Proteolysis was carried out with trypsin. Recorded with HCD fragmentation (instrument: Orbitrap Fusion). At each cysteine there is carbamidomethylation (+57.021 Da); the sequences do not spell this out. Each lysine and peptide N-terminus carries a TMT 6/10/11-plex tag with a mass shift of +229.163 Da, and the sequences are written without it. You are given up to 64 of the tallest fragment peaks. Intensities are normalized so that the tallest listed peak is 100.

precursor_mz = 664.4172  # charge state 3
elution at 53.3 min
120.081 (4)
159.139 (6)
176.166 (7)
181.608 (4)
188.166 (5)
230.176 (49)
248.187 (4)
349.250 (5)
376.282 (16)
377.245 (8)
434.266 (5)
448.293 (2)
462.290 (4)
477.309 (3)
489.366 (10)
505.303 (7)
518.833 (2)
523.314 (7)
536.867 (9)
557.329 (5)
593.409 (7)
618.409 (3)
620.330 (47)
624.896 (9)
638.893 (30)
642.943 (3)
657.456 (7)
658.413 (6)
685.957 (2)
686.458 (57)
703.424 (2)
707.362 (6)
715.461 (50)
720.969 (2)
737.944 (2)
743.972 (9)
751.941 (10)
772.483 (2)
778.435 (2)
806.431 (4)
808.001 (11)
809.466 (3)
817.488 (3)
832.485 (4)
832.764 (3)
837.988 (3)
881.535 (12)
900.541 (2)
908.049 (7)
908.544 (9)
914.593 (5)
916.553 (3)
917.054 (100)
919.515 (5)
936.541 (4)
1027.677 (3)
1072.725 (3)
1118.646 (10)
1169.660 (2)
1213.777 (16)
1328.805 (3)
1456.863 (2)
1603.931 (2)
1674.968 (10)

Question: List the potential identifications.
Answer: FGAN[Deamidated]SVLKPEIK
Probability: 99%

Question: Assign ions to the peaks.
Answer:
F immonium 120.081
a1 349.250
y1 376.282
b1 377.245
b2 434.266
a3 477.309
y2 489.366
b3 505.303
y5(2+) 536.867
y6(2+) 593.409
y3 618.409
b4 620.330
b8(2+) 638.893
y7(2+) 642.943
internal SVLK 657.456
precursor-H2O(3+) 658.413
y8(2+) 686.458
b5 707.362
y4 715.461
y9(2+) 743.972
b10(2+) 751.941
a6 778.435
b6 806.431
y11(2+) 808.001
b7 919.515
y5 1072.725

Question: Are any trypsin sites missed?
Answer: Missed sites: 0.

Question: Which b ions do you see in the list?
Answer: b1, b2, b3, b4, b5, b6, b7, b8 and b10.